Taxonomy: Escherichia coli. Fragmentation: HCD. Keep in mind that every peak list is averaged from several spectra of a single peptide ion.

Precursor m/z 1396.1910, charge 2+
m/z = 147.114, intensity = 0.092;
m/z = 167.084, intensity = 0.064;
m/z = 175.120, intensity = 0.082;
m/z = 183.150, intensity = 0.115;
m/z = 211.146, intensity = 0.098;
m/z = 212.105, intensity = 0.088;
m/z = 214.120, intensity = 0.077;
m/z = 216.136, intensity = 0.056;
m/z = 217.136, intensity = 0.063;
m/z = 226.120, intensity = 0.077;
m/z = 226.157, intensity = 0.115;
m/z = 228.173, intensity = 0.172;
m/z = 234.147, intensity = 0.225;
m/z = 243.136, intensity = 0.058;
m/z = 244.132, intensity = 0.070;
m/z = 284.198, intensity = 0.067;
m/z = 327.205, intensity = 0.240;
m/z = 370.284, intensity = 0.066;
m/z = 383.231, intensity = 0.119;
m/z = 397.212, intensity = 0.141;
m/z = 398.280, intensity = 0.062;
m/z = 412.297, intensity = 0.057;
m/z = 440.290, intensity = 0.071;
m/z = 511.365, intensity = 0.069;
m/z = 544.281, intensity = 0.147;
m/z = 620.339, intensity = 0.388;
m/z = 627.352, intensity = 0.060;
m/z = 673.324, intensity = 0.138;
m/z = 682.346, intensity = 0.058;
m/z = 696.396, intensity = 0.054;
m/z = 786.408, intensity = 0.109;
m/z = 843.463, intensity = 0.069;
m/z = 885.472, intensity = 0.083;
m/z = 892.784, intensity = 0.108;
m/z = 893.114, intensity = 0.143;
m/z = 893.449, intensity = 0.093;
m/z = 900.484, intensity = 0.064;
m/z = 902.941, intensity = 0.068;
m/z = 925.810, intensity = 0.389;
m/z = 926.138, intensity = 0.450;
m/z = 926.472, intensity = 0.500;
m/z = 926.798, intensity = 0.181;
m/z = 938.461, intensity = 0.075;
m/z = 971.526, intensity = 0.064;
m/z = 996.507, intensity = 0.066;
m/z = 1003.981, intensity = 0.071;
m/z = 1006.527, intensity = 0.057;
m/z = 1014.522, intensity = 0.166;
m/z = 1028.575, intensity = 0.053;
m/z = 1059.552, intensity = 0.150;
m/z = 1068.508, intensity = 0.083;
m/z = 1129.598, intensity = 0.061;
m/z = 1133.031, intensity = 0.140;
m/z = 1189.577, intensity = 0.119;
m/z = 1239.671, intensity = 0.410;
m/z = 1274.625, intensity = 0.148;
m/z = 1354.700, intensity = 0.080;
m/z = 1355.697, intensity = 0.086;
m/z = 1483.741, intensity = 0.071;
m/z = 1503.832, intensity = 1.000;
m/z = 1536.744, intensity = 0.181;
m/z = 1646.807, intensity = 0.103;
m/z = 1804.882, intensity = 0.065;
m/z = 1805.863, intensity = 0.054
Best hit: VKGLIEEM(ox)ASAYEDPKEVIEFYSK
Confidence: very high
Also possible: none close
Modified residues: oxidation on M8; Formula: C126H195N27O42S; Bonds covered: 17 of 23; From protein: Trigger factor (tig, P0A850); Taxon: Escherichia coli; Order taken from the database: V1-K2, G3-L4, E6-M8, S10-A11, P15-K16
Labelled peaks:
147.114 y1+
211.146 b2-NH3+
216.136 y2-H2O+
228.173 b2+
234.147 y2+
284.198 int GLI
370.284 a4+
397.212 y3+
398.280 b4+
412.297 int KGLI
511.365 b5+
544.281 y4+
673.324 y5+
696.396 int PKEVIE
786.408 y6+
885.472 y7+
902.941 y15++
938.461 y16++
996.507 y8-H2O+
1014.522 y8+
1189.577 b21-NH3++
1239.671 y10+
1354.700 y11+
1355.697 y11+ 13C
1483.741 y12+
1646.807 y13+
1804.882 y15+
1805.863 y15+ 13C